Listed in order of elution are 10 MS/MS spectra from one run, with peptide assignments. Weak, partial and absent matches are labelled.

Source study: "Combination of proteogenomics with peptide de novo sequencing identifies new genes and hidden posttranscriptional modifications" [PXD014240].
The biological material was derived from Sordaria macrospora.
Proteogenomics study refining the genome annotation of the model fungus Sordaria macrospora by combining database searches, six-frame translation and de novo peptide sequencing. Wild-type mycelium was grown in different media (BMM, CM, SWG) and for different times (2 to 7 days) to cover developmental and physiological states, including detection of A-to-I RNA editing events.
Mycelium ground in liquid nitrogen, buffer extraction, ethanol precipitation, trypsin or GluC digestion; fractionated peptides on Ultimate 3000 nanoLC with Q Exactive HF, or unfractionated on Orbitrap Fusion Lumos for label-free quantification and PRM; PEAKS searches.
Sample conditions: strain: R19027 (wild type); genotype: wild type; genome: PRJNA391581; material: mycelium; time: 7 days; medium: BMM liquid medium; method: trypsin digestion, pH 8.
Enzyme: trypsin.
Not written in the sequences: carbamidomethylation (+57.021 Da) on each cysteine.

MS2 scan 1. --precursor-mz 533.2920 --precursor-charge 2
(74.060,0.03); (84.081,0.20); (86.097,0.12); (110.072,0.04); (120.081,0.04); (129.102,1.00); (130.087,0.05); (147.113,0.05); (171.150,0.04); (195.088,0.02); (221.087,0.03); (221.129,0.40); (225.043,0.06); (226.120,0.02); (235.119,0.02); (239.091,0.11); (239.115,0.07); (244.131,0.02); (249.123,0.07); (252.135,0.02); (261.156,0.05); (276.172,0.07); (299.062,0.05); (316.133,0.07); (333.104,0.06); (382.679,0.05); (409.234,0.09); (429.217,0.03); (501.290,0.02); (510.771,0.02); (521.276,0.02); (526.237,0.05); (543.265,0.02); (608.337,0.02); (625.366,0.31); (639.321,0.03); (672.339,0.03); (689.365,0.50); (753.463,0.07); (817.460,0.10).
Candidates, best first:
#1 TFKPAM[+15.9949]LNK | 99%
Molecular formula: C48H80N12O13S
Explained peaks:
  74.060 a1
  84.081 K-NH3 immonium
  86.097 L/I immonium
  120.081 F immonium
  129.102 y1-H2O
  130.087 y1-NH3
  147.113 y1
  221.129 a2
  244.131 y2-NH3
  249.123 b2
  261.156 y2
  316.133 internal PAM[+15.9949]
  409.234 y7++
  429.217 internal PAM[+15.9949]L
  501.290 parent-CH4SO++
  521.276 y4
  625.366 y6-CH4SO
  672.339 y6-NH3
  689.365 y6
  753.463 y7-CH4SO
  817.460 y7

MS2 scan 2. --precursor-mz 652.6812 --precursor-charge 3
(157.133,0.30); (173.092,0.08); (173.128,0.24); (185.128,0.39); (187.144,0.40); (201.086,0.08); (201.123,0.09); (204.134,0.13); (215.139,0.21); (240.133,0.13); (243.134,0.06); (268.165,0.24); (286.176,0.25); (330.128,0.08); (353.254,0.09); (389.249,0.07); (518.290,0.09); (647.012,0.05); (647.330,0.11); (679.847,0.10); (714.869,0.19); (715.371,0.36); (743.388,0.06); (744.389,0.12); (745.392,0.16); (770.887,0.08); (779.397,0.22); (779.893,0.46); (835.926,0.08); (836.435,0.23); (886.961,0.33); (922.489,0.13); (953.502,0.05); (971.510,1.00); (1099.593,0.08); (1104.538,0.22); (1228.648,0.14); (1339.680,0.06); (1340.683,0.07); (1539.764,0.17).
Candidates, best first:
#1 LATLEAEEKPQVEEGKGK | 99%
Molecular formula: C84H142N22O31
Explained peaks:
  157.133 a2
  173.092 internal AT
  185.128 b2
  187.144 internal TL-CO
  201.086 internal EA
  204.134 y2
  215.139 internal TL
  243.134 internal LE
  268.165 b3-H2O
  286.176 b3
  330.128 internal EAE
  389.249 y4
  518.290 y5
  647.012 parent-NH3+++
  647.330 y6
  714.869 y13++
  770.887 y14-NH3++
  779.397 y14++
  835.926 y15++
  953.502 y9-H2O
  971.510 y9
  1099.593 y10
  1228.648 y11
  1339.680 y12-H2O
  1340.683 y12-NH3
  1539.764 y14-H2O

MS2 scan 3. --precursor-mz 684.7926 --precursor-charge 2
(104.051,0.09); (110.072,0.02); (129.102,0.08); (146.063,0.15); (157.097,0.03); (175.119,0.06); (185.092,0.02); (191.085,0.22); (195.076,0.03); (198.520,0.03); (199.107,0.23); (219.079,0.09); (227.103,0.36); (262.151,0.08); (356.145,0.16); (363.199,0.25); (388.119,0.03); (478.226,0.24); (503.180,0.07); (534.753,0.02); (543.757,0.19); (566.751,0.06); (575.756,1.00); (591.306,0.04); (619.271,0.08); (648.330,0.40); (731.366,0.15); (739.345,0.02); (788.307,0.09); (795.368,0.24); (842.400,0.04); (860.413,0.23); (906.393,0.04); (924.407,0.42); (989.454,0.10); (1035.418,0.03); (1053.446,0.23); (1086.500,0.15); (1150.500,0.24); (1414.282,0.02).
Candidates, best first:
#1 MSPEEM[+15.9949]GIDTSR | 99%
Molecular formula: C53H89N15O23S2
Explained peaks:
  104.051 M immonium
  157.097 internal SP-CO
  175.119 y1
  185.092 internal SP
  191.085 a2
  199.107 internal PE-CO
  219.079 b2
  227.103 internal PE
  262.151 y2
  356.145 internal PEE
  363.199 y3
  478.226 y4
  503.180 internal PEEM[+15.9949]
  543.757 y10-CH4SO++
  566.751 y10-H2O++
  575.756 y10++
  591.306 y5
  619.271 y11++
  648.330 y6
  731.366 y7-CH4SO
  795.368 y7
  860.413 y8-CH4SO
  906.393 y8-H2O
  924.407 y8
  989.454 y9-CH4SO
  1053.446 y9
  1086.500 y10-CH4SO
  1150.500 y10

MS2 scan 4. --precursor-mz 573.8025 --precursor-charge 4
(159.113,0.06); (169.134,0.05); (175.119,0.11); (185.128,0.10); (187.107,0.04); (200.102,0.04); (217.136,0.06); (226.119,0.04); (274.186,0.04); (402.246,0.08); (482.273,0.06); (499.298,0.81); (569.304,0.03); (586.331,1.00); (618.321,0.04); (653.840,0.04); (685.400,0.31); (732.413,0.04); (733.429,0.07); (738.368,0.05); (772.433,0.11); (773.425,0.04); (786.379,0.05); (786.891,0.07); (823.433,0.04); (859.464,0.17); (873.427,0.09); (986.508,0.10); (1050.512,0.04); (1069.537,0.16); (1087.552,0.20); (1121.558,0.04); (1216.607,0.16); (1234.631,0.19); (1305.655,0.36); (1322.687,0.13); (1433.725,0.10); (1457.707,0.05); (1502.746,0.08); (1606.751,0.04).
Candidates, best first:
#1 ALAQQHSHITFAQSSVSPQVR | 99%
Molecular formula: C99H158N32O31
Explained peaks:
  159.113 internal SV-CO
  175.119 y1
  185.128 b2
  187.107 internal SV
  200.102 internal AQ
  226.119 internal PQ
  274.186 y2
  402.246 y3
  482.273 y4-NH3
  499.298 y4
  569.304 parent-H2O++++
  586.331 y5
  653.840 y12++
  685.400 y6
  772.433 y7
  859.464 y8
  873.427 b8
  986.508 b9
  1087.552 b10
  1216.607 b11-H2O
  1234.631 b11
  1305.655 b12
  1433.725 b13
  1502.746 b14-H2O

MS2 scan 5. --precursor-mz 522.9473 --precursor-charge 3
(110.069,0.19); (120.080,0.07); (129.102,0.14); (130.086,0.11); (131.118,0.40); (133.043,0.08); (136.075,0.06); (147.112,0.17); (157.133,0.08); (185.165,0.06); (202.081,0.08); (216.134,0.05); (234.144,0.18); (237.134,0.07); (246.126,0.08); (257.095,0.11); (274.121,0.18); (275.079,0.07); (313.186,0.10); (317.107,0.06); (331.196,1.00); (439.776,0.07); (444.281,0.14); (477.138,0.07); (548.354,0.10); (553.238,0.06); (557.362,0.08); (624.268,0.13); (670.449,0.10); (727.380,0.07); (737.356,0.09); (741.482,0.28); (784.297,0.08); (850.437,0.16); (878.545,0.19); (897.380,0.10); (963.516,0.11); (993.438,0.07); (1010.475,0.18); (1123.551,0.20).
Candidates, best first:
#1 LCNSDVHAILLPSK | 99%
Molecular formula: C68H115N19O21S
Explained peaks:
  110.069 H immonium
  129.102 y1-H2O
  130.086 y1-NH3
  133.043 C(cam) immonium
  147.112 y1
  202.081 internal NS
  216.134 y2-H2O
  234.144 y2
  237.134 internal VH
  246.126 a2
  274.121 b2
  275.079 internal CN
  313.186 y3-H2O
  317.107 internal NSD
  331.196 y3
  439.776 y8++
  444.281 y4
  477.138 internal CNSD
  557.362 y5
  670.449 y6
  727.380 y13++
  741.482 y7
  878.545 y8
  897.380 b8
  993.438 b9-NH3
  1010.475 b9
  1123.551 b10

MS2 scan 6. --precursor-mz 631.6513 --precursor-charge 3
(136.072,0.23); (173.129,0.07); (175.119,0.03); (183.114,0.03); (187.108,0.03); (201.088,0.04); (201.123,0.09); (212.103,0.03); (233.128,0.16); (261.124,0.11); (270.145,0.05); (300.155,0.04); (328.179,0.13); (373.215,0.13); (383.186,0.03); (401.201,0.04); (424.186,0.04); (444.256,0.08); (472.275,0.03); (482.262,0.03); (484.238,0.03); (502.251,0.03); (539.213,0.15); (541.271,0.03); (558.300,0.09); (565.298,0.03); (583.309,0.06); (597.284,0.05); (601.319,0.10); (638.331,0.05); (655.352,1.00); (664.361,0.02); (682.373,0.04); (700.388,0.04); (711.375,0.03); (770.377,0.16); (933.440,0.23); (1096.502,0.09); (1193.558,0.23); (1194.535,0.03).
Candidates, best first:
#1 VTSLAEVPYYDPNAPTR | 99%
Molecular formula: C85H129N21O28
Explained peaks:
  173.129 a2
  175.119 y1
  183.114 b2-H2O
  201.088 internal AE
  201.123 b2
  212.103 internal PN
  233.128 internal PY-CO
  261.124 internal PY
  270.145 b3-H2O
  300.155 internal AEV
  328.179 y6++
  373.215 y3
  401.201 internal SLAE
  424.186 internal PYY
  444.256 y4
  472.275 b5
  539.213 internal PYYD
  541.271 y5-NH3
  558.300 y5
  583.309 b6-H2O
  597.284 y10++
  601.319 b6
  638.331 y6-NH3
  655.352 y6
  682.373 b7-H2O
  700.388 b7
  770.377 y7
  933.440 y8
  1096.502 y9
  1193.558 y10

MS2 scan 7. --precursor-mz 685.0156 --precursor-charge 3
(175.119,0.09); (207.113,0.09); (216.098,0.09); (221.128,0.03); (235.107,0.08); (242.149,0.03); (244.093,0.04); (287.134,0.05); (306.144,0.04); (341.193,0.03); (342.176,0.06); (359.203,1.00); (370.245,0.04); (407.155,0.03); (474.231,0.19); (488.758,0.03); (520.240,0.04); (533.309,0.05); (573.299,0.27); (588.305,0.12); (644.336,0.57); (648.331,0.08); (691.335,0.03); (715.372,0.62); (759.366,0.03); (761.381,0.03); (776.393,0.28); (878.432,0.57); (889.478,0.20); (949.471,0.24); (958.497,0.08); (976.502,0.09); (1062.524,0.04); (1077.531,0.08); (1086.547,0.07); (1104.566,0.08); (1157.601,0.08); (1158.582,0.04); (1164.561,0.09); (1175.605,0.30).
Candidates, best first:
#1 KAGLYDQISQAYAAVDPSR | 99%
Molecular formula: C90H141N25O30
Explained peaks:
  175.119 y1
  207.113 internal AY-CO
  216.098 internal SQ
  235.107 internal AY
  242.149 internal QI
  244.093 internal DQ
  287.134 internal SQA
  306.144 internal AYA
  341.193 y3-H2O
  342.176 y3-NH3
  359.203 y3
  370.245 b4
  407.155 internal YDQ
  474.231 y4
  488.758 b9++
  520.240 internal LYDQ
  533.309 b5
  573.299 y5
  588.305 b11++
  644.336 y6
  648.331 b6
  715.372 y7
  759.366 b7-NH3
  776.393 b7
  878.432 y8
  889.478 b8
  949.471 y9
  958.497 b9-H2O
  976.502 b9
  1077.531 y10
  1086.547 b10-H2O
  1104.566 b10
  1157.601 b11-H2O
  1158.582 b11-NH3
  1164.561 y11
  1175.605 b11

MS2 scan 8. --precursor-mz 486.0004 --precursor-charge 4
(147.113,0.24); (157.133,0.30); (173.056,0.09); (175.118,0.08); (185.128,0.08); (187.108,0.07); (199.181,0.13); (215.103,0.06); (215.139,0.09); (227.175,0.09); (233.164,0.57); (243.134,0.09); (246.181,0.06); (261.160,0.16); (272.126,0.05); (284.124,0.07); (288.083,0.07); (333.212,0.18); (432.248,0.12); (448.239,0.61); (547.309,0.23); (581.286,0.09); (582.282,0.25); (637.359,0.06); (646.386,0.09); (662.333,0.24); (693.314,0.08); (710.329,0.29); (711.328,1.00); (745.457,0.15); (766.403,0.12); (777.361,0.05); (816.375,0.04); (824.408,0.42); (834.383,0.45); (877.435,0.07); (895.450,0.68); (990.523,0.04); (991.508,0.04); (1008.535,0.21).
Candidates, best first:
#1 ALTTHLEELVGDDVDSVK | 99%
Molecular formula: C83H137N21O32
Explained peaks:
  147.113 y1
  157.133 a2
  173.056 internal GD
  185.128 b2
  187.108 internal SV
  215.103 internal DV
  215.139 internal LT
  243.134 internal LE
  246.181 y2
  272.126 internal VGD
  288.083 internal GDD
  333.212 y3
  448.239 y4
  547.309 y5
  637.359 b6
  662.333 y6
  766.403 b7
  777.361 y7
  816.375 y8-H2O
  834.383 y8
  877.435 b8-H2O
  895.450 b8
  990.523 b9-H2O
  1008.535 b9

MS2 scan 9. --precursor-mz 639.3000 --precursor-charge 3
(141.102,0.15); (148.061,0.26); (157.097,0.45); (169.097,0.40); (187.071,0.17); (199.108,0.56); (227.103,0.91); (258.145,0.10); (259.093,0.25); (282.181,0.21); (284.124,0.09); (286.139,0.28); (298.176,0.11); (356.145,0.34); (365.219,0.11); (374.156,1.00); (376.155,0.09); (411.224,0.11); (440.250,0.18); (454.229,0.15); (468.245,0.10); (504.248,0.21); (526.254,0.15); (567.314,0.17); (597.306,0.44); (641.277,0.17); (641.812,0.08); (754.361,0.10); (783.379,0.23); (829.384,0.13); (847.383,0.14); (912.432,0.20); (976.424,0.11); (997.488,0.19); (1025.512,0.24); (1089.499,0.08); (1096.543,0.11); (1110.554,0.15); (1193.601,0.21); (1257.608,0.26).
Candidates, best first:
#1 VGEPALEDDLKDLM[+15.9949]PEE | 90%
Molecular formula: C81H130N18O33S
Explained peaks:
  148.061 y1
  157.097 b2
  258.145 a3
  259.093 y2-H2O
  282.181 internal PAL
  284.124 internal GEP
  286.139 b3
  356.145 y3-H2O
  374.156 y3
  376.155 internal DLM[+15.9949]
  411.224 internal EPAL
  454.229 b5
  504.248 internal KDLM[+15.9949]
  526.254 internal PALED
  567.314 b6
  641.277 internal PALEDD
  641.812 b12++

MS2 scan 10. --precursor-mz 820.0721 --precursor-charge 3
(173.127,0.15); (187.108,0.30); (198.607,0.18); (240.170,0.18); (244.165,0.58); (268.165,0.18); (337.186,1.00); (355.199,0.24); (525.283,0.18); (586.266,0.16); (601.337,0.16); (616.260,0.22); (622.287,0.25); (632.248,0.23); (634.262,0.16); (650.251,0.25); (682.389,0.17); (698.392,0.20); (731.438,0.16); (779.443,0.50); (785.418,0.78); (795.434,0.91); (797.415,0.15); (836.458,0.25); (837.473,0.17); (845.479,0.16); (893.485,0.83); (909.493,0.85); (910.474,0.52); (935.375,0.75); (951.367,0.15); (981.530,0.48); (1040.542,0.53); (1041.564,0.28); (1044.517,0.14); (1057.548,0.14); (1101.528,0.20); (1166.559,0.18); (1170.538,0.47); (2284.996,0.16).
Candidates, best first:
#1 MSGGM[+15.9949]GLPGM[+15.9949]PGISLFGGPPPMLPK | 50%
#2 M[+15.9949]SGGMGLPGM[+15.9949]PGISLFGGPPPMLPK | 25%
#3 MSGGMGLPGM[+15.9949]PGISLFGGPPPM[+15.9949]LPK | 5%
Same sequence; the site is what is uncertain.
Explained peaks for the leading candidate:
  244.165 y2
  268.165 internal GLP
  632.248 b7-H2O
  650.251 b7
  682.389 y6
  779.443 y7
  836.458 y8
  893.485 y9
  951.367 b10
  981.530 y20-NH3++
  1040.542 y10